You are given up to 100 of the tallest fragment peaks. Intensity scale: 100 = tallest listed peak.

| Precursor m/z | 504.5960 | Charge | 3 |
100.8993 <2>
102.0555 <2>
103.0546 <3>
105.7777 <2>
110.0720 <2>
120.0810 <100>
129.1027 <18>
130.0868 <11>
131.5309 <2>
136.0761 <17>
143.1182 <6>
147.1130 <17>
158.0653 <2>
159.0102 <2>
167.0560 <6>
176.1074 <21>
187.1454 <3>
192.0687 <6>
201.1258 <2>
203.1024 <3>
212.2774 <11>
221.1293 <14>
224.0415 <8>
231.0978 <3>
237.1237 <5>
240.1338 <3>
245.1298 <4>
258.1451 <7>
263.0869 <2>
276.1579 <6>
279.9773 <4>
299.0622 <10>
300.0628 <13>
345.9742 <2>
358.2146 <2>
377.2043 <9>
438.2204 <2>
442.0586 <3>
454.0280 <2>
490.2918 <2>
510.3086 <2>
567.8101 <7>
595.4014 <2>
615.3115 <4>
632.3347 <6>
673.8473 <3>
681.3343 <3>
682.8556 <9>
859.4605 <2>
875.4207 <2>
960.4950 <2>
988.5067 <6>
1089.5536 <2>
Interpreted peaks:
y1 +K: 147.1130
y2 +E: 276.1579
y3 +T: 377.2043
y4 +L: 490.2918
y9^2: 567.8101
y10^2 +E: 632.3347
y11^2 +T: 682.8556
y1-H2O: 129.1027
y1-NH3: 130.0868
y2-H2O: 258.1451
y11-H2O^2: 673.8473
a2: 221.1293
internal-TE-CO: 203.1024
internal-TE: 231.0978
imm. E: 102.0555
imm. F: 120.0810
imm. Y: 136.0761
Proposed sequence: FTEDRLPYLTEK
Confidence: 0.99
Elemental formula: C69H106N16O22
Calculated monoisotopic mass: 1510.7668 Da
Bond coverage: 7 of 11
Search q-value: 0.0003
Organism: Bacillus subtilis

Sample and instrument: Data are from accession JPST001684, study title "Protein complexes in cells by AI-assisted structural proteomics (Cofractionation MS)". Organism(s): Bacillus subtilis subsp. subtilis str. 168. The sample: strain: 168. Digestion: trypsin. Tandem mass spectra were obtained on Q Exactive.